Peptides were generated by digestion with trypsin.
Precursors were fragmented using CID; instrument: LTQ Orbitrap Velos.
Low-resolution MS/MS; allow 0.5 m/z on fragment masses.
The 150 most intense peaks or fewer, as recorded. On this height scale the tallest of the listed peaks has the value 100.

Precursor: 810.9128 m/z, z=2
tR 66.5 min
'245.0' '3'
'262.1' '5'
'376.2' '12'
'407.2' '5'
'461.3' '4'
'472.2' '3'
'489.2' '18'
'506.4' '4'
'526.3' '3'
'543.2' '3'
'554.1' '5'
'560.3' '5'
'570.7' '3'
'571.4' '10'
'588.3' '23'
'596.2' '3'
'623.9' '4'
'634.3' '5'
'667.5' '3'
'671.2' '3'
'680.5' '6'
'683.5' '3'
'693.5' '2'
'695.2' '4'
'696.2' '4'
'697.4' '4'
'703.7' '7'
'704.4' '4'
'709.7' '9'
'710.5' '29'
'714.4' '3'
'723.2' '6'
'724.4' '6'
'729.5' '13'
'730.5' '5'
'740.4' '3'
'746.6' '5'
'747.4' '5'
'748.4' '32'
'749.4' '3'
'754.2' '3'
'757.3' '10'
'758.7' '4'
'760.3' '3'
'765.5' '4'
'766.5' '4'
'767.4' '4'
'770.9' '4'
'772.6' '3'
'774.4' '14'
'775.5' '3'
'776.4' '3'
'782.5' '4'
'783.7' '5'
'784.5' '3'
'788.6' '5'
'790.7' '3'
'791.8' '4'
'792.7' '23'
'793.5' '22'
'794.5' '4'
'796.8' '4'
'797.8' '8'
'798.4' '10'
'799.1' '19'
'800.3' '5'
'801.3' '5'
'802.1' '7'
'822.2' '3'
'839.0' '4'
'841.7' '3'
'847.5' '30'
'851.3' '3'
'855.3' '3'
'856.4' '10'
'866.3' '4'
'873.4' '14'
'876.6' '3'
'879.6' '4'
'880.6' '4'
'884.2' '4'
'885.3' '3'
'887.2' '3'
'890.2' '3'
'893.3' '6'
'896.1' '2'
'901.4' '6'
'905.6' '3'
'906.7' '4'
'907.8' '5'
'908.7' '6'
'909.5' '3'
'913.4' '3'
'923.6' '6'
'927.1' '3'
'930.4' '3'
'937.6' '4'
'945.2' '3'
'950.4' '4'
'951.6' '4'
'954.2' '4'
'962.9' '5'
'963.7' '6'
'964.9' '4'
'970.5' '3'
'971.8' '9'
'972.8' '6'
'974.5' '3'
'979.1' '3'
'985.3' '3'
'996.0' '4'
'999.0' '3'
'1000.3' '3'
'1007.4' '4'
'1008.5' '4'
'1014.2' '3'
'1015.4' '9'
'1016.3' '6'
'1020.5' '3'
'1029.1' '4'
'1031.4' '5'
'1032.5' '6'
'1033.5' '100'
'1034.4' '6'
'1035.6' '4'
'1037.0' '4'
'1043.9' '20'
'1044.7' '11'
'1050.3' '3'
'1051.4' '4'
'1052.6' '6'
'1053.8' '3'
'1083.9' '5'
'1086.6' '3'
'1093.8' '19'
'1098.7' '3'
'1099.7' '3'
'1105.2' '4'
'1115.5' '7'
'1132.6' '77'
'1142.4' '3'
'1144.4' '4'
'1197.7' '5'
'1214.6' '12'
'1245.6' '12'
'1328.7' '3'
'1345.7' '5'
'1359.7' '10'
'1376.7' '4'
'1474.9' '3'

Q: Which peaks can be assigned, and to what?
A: 407.2 = y(3) +MEK | 506.4 = y(4) +V | 634.3 = y(5) +Q | 748.4 = y(6) +N | 847.5 = y(7) +V | 1033.5 = y(8) +W | 1132.6 = y(9) +V | 1245.6 = y(10) +I | 1359.7 = y(11) +N | 262.1 = b(2) +NF | 376.2 = b(3) +N | 489.2 = b(4) +I | 588.3 = b(5) +V | 774.4 = b(6) +W | 873.4 = b(7) +V | 1214.6 = b(10) +NQV | 1345.7 = b(11) +M | 245.0 = b(2)-NH3 | 472.2 = b(4)-NH3 | 571.4 = b(5)-NH3 | 856.4 = b(7)-NH3 | 970.5 = b(8)-NH3 | 1197.7 = b(10)-NH3 | 1328.7 = b(11)-NH3 | 461.3 = a(4) | 749.4 = y(6) isotope | 775.5 = b(6) isotope | 1034.4 = y(8) isotope

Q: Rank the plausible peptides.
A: NFNIVWVNQVMEK
Estimated confidence: 0.99

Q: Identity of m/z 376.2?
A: Ion b(3) is the peak at m/z 376.2: the first 3 residues (NFN), charge 1+.

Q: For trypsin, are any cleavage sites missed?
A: Count: 0.

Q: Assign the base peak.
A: m/z 1033.5 is due to y(8), that is, the last 8 residues (WVNQVMEK), charge 1+.